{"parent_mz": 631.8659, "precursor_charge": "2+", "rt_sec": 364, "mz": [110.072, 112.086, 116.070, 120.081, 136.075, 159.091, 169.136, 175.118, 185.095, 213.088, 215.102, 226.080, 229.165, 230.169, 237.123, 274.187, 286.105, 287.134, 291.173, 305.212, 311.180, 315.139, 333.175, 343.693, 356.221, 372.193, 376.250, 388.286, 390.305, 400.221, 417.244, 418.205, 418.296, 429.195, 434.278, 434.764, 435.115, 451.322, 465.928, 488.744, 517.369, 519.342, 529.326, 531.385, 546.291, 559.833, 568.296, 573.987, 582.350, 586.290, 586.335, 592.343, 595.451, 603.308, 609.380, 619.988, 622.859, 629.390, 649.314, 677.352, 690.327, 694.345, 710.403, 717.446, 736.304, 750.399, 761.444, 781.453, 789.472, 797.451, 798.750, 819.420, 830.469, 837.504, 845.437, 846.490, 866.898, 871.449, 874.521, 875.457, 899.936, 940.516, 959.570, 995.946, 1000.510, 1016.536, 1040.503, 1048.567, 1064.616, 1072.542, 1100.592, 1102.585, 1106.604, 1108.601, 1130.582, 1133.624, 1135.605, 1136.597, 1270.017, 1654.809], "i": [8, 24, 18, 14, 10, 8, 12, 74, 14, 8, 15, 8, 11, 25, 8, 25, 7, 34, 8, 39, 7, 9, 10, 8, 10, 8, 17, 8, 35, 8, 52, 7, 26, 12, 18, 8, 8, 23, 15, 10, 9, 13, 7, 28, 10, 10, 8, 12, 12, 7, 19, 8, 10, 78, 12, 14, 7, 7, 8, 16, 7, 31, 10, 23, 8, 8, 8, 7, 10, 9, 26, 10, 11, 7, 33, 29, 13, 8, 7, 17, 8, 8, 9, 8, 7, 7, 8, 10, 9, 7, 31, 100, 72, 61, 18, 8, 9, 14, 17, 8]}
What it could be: {"[TMTpro]-ILEGELER": "secure"}
Formula: C49[13C]7H96N12[15N]2O18
Calculated monoisotopic mass: 1261.7203 Da
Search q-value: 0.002
Observed mass: 1261.717 Da
Peak labels:
- R-NH3 immonium, 112.086
- y1, 175.118
- y2-NH3, 287.134
- whole tag, 305.212
- a1, 390.305
- y3-NH3, 400.221
- y3, 417.244
- b1, 418.296
- internal-LEGE, 429.195
- b2, 531.385
- y4, 546.291
- y5-NH3, 586.290
- y5, 603.308
- prec-H2O^2, 622.859
- b4, 717.446
- y7, 845.437
- b5, 846.490
- b6, 959.570

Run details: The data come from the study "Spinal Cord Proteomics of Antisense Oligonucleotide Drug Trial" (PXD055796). Sample source (organism): Homo sapiens. Conditions of this sample: run type: fraction series; material: spinal cord tissue; extract: high-pH reversed-phase peptide fraction; fraction: 54. Digested with trypsin. MS/MS on Orbitrap Astral, fragmentation by HCD.